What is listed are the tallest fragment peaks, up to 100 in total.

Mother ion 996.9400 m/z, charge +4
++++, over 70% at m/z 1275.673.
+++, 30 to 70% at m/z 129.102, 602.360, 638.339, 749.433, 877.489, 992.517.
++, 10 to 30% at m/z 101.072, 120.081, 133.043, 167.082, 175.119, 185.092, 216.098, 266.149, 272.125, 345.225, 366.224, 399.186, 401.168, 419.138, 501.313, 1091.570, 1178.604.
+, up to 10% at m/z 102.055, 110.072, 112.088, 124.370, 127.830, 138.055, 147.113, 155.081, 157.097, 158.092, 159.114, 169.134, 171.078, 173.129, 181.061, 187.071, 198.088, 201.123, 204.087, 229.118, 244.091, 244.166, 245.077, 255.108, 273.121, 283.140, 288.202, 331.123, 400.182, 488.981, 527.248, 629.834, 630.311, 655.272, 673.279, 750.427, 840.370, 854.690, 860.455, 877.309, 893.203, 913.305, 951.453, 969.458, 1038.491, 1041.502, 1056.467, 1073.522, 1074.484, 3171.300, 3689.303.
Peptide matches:
#1 GDVEGSQSQDEGEGSGESERGSGSQSSVPSVDQFTGVGIR, 0.90
Mods: none; Formula: C158H250N50O71; Matched intensity: 75%; Protein match: Structural maintenance of chromosomes protein 3 (SMC3, Q9UQE7); Residues: 1060-1099
Explained peaks: {"175.119": "y1", "288.202": "y2", "345.225": "y3", "501.313": "y5", "602.360": "y6", "749.433": "y7", "877.489": "y8", "992.517": "y9", "1091.570": "y10", "1178.604": "y11", "1275.673": "y12", "638.339": "y12^2+", "272.125": "b3", "401.168": "b4", "673.279": "b7", "158.092": "y1-17", "860.455": "y8-17", "629.834": "y12-17^2+", "655.272": "b7-18", "129.102": "internal GV-28", "157.097": "internal GV", "167.082": "internal PS-18", "185.092": "internal PS", "187.071": "internal EG", "198.088": "internal SQ-18", "201.123": "internal VE-28", "216.098": "internal SQ", "229.118": "internal VE", "244.091": "internal QD", "245.077": "internal DE", "255.108": "internal GSQ-18", "273.121": "internal GSQ", "331.123": "internal SQD", "399.186": "internal PSVD", "527.248": "internal PSVDQ", "101.072": "Imm-Q", "102.055": "Imm-E", "112.088": "Imm-R-17", "120.081": "Imm-F"}

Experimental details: The sample was sourced from Homo sapiens. The sample: material: peripheral blood mononuclear cells; treatment: inflammatory stimulation; extract: nuclear proteins; method: Q Exactive LC-MS/MS. The digestion used trypsin. Fragmentation by HCD.